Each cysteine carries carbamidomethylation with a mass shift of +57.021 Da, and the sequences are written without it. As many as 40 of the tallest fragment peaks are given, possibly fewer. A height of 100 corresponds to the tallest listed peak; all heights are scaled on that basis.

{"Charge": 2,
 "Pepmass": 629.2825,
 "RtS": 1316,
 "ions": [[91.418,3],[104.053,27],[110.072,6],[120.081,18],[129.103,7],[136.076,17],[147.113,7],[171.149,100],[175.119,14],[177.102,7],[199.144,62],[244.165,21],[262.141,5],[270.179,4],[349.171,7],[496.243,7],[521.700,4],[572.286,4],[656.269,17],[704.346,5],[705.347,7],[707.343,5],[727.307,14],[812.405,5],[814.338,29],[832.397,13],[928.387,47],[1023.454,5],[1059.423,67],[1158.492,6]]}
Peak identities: y1 +K 147.113, y2 +D 262.141, y3 +S 349.171, y4 +F 496.243, y5 +C 656.269, y6 +A 727.307, y7 +S 814.338, y8 +N 928.387, y9 +M 1059.423, y10 +V 1158.492, b2 +VV 199.144, y1-H2O 129.103, y9-NH3 2+ 521.700, a2 171.149, imm M 104.053, imm F 120.081
Best candidate: VVMNSACFSDK
Probability: 99%
Mods: only the fixed ones
Theoretical neutral mass: 1256.5529 Da
Precursor error: -2.0 ppm
Bond coverage: 10 of 10
From protein: Prolactin regulatory element-binding protein (NEZAVI_LOCUS455, A0A9P0DZG8)
Location: 72-82
Organism: Nezara viridula
Observed mass: 1256.550 Da
Residues whose order the peaks leave open: none

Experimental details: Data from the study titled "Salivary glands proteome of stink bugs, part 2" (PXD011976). Sample from Nezara viridula. Sample details: material: salivary glands; sex and stage: mature female; extract: soluble protein extract, trypsin digest. The digestion used trypsin. Which instrument? Q Exactive Plus.